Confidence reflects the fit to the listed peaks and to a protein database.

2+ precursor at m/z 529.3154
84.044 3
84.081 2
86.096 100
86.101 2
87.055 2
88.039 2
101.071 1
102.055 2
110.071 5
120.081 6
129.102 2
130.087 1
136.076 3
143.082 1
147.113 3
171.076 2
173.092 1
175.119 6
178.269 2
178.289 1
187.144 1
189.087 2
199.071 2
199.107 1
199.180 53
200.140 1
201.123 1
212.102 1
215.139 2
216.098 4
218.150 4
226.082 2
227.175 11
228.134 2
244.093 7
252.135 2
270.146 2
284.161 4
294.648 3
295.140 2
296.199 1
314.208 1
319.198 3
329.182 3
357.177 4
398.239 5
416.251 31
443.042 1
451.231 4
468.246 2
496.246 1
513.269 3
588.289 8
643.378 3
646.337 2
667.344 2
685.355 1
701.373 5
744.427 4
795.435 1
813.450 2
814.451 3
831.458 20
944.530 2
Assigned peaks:
ion	m/z
imm. L/I	86.096
a2	199.180
y4	416.251
y8	831.458
b2	227.175
y4-H2O	398.239
y7	744.427
y2	218.150
y6	643.378
internal TLN	329.182
y5-NH3	513.269
y1	147.113
y3	319.198
internal ST	189.087
internal PTA	270.146
imm. N	87.055
internal PTA-H2O	252.135
y1-H2O	129.102
internal ST-H2O	171.076
internal TL	215.139
imm. K-NH3	84.081
internal LN	228.134
y8-H2O	813.450
internal PT	199.107
y2-NH3	201.123
internal NP	212.102
y1-NH3	130.087
b3-H2O	296.199
y2-H2O	200.140
b3	314.208
internal TA	173.092
internal TL-CO	187.144
Putative peptide: IISTLNPTAK
Estimated probability: 99%
Modified residues: none
Chemical formula: C47H84N12O15
Calculated monoisotopic mass: 1056.6179 Da
Precursor error: -1.6 ppm
Share of listed intensity explained: 74%
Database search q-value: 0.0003
Source protein: Glutaminyl-peptide cyclotransferase (QPCT, Q16769)
Residues: 123-132
Neutral mass: 1056.616 Da
Peptide ends: one end was not made by the enzyme
Stretches of unproven order: L5-N6

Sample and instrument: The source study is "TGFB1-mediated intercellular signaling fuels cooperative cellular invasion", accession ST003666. organism=Homo sapiens. Digestion: trypsin. Instrument: Thermo Orbitrap Fusion Lumos Tribrid; fragmentation: HCD.